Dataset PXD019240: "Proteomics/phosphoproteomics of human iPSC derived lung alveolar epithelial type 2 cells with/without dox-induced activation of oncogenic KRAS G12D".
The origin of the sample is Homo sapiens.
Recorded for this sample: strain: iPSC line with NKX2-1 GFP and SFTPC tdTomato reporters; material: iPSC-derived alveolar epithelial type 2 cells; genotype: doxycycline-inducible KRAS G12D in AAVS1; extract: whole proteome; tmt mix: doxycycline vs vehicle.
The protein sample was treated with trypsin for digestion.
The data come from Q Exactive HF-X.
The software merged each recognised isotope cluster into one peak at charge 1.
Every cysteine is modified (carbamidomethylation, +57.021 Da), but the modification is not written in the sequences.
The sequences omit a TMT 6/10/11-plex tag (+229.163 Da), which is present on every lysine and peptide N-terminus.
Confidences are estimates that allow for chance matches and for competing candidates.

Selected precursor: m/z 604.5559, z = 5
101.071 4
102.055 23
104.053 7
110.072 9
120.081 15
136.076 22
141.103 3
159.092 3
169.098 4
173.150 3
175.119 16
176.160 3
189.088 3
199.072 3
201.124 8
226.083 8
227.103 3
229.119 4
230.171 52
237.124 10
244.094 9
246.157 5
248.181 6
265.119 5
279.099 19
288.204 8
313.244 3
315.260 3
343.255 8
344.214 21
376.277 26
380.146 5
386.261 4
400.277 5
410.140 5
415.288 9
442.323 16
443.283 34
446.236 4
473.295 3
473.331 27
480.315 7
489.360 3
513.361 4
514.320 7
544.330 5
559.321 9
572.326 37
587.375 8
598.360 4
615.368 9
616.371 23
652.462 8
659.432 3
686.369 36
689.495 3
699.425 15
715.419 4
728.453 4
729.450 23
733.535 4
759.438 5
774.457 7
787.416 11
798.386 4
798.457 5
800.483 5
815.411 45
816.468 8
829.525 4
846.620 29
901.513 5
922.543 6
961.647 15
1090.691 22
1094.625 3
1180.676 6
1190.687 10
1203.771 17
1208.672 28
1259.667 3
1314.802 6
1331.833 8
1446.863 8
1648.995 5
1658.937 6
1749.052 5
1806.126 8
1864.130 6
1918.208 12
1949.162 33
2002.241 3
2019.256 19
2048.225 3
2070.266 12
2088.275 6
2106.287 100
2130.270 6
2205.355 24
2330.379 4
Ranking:
- NVENEVSTLKDQLEDLKK (prob. 99%)
PTMs: only the fixed ones
Monoisotopic mass: 3017.7420 Da
Share of listed intensity explained: 37%
Backbone bonds with an ion: 13 of 17
Protein: Rho-associated protein kinase 1 (ROCK1, Q13464)
Residues: 511-528
Taxon: Homo sapiens
Order not fixed by the main ion series: V6-K10
Assignments: intact tag = 230.17; b5 = 815.41; b3 = 572.33; b4 = 686.37; b2 = 443.28; y3 = 846.62; y1 = 376.28; E immonium = 102.06; y5 = 1090.69; b1 = 344.21; y6 = 1203.77; y4 = 961.65; a5 = 787.42; a2 = 415.29; y7 = 1331.83; y8 = 1446.86; y7-NH3 = 1314.80; y12-NH3 = 2088.28; a3 = 544.33; b5-NH3 = 798.39; y8-NH3²⁺ = 715.42; y2 = 733.54; Q immonium = 101.07; internal STLK = 659.43